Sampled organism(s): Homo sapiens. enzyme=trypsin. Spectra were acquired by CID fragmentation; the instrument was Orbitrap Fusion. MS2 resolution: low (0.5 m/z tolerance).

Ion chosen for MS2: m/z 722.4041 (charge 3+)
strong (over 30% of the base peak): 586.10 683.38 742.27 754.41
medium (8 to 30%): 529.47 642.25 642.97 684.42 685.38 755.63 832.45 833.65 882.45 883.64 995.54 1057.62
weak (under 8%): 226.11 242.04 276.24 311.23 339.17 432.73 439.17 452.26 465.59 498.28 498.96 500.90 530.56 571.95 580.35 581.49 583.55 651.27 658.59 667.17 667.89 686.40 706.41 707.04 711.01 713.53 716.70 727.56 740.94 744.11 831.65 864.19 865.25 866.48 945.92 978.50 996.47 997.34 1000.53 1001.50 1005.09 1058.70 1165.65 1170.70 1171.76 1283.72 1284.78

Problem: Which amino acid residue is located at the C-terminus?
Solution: Arginine, i.e. R.

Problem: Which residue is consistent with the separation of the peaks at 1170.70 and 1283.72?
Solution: Measured gap 113.02 versus residue mass 113.08: a match to leucine or isoleucine (L/I).

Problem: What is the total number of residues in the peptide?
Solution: Peptide length = 17 residues.

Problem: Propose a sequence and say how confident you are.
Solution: (tmt)-NEIVFPAGILQAPFYTR
Match probability: 99%

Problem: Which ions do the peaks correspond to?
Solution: 683.38 [y5], 754.41 [y6 +A], 882.45 [y7 +Q], 995.54 [y8 +L], 498.28 [y8++], 1165.65 [y10 +GI], 832.45 [b5], 1000.53 [b7 +PA], 500.90 [b7++], 1057.62 [b8 +G], 529.47 [b8++], 1170.70 [b9 +I], 586.10 [b9++], 1283.72 [b10 +L], 642.25 [b10++], 706.41 [b11++ +Q], 742.27 [b12++ +A], 684.42 [y5 isotope], 833.65 [b5 isotope], 883.64 [y7 isotope], 1001.50 [b7 isotope], 1058.70 [b8 isotope], 1171.76 [b9 isotope], 1284.78 [b10 isotope]

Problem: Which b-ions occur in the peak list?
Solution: b5, b7, b8, b9, b10, b11 and b12.